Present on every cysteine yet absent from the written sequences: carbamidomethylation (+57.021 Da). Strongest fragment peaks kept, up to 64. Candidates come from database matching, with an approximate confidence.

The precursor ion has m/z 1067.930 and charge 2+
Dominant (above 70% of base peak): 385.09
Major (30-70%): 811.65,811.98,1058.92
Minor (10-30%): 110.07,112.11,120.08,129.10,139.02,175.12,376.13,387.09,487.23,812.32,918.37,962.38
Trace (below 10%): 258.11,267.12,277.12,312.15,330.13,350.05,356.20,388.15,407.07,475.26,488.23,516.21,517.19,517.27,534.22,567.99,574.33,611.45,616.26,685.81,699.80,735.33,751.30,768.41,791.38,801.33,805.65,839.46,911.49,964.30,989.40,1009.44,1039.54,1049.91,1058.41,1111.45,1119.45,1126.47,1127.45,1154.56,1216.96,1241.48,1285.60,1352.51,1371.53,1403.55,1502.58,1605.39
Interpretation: QEFEVMEDHAGTY(ph)GLGDR with an M+1 precursor
Reliability: 0.90
Molecular formula: C87H129N24O35PS | Calculated mass: 2132.8511 Da | Intensity explained: 27% | Backbone bonds with an ion: 9 of 17 | Measured neutral mass: 2133.845 Da (M+1 peak) | Order not fixed by the main ion series: Q1-E2, F3-E4, M6-E7, G11-Y13, G14-D17
Fragment matches:
y1	175.12
y5	517.27
y8	918.37
y9	989.40
y10	1126.47
y11	1241.48
y13^2	751.30
b2	258.11
b4	534.22
y12-H2O	1352.51
b3-NH3	388.15
b4-H2O	516.21
b4-NH3	517.19
b5-NH3	616.26
b9-H2O	1127.45
precursor-H2O^2	1058.41
precursor-NH3^2	1058.92
imm(H)	110.07
imm(F)	120.08

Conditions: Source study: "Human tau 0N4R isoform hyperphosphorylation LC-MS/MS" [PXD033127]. The sample originates from Homo sapiens. Conditions of this sample: material: recombinant tau 0N4R protein; genotype: wild type tau; treatment: PKA then SAPK4 phosphorylation. Digestion protease: trypsin. Note that the instrument was Q Exactive.